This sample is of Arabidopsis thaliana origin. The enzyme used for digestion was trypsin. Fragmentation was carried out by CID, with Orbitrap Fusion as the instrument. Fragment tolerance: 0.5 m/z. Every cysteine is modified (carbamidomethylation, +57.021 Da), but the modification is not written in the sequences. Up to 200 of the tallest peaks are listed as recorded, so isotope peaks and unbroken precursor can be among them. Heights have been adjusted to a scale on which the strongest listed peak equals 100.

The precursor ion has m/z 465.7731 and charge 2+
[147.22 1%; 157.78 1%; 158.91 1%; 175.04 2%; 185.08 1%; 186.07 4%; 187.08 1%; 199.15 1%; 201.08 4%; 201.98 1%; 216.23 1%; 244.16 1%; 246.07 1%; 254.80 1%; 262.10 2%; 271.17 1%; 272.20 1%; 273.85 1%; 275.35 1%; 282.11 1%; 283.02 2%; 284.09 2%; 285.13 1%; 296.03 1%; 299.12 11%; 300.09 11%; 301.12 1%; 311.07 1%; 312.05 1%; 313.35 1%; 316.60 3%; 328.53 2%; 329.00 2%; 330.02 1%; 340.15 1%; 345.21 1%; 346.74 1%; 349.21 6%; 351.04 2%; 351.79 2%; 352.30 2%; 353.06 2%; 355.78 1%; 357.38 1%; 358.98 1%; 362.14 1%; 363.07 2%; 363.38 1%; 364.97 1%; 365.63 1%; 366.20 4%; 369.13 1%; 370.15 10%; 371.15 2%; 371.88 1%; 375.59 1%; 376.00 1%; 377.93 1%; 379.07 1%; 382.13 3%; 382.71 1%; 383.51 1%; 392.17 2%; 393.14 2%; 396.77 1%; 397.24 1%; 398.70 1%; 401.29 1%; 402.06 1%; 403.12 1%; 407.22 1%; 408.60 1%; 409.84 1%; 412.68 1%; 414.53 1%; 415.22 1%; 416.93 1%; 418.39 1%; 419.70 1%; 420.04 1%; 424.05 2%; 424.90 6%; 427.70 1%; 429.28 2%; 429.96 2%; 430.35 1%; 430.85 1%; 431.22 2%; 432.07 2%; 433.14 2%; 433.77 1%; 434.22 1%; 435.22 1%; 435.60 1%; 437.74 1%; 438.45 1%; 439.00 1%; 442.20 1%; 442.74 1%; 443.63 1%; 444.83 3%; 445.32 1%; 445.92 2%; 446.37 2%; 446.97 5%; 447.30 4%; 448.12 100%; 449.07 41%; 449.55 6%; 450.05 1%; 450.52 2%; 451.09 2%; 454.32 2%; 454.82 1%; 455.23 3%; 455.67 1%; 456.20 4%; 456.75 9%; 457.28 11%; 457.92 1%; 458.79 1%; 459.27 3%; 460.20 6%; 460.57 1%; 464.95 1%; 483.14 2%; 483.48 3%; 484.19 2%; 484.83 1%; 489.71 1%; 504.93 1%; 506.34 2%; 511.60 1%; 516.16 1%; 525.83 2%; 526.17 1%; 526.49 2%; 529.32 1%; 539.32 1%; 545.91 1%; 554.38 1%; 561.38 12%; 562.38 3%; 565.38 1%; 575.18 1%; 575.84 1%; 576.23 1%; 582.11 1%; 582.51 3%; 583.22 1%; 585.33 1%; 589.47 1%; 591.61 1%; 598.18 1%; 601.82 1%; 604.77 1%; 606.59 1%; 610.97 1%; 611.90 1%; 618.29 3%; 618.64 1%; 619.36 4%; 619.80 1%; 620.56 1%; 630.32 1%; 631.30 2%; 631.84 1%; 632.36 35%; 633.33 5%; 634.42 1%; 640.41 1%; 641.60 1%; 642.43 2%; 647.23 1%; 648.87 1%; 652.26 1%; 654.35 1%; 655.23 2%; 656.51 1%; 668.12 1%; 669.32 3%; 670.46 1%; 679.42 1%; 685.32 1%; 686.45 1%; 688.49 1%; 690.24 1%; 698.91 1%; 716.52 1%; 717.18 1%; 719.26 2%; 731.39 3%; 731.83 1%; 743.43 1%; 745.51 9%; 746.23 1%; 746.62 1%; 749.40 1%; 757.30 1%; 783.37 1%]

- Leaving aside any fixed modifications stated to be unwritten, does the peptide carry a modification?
  No, there is none to report.

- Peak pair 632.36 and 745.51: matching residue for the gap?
  Between the peaks lies a gap of 113.15, matching leucine or isoleucine (L/I), for which the residue mass is 113.08.

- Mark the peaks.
  186.07 b2, 299.12 b3, 349.21 y3, 370.15 b4, 371.15 b4 isotope, 431.22 y4-NH3, 448.12 y4, 449.07 y4 isotope, 456.75 p-H2O++, 561.38 y5, 562.38 y5 isotope, 632.36 y6, 633.33 y6 isotope, 669.32 b7, 670.46 b7 isotope, 745.51 y7

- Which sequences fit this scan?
  NALAIVSSR
Chance of being right: 99%

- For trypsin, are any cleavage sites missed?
  There are none.

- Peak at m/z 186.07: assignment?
  The peak at m/z 186.07 is the ion b2, which here means the first 2 residues (NA), charge 1+.

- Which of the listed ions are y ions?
  y3, y4, y5, y6 and y7.

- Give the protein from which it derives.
  RNA-binding KH domain-containing protein RCF3 (RCF3, Q8W4B1), residues 240 to 248 (not unique: other genes encoding it, 2).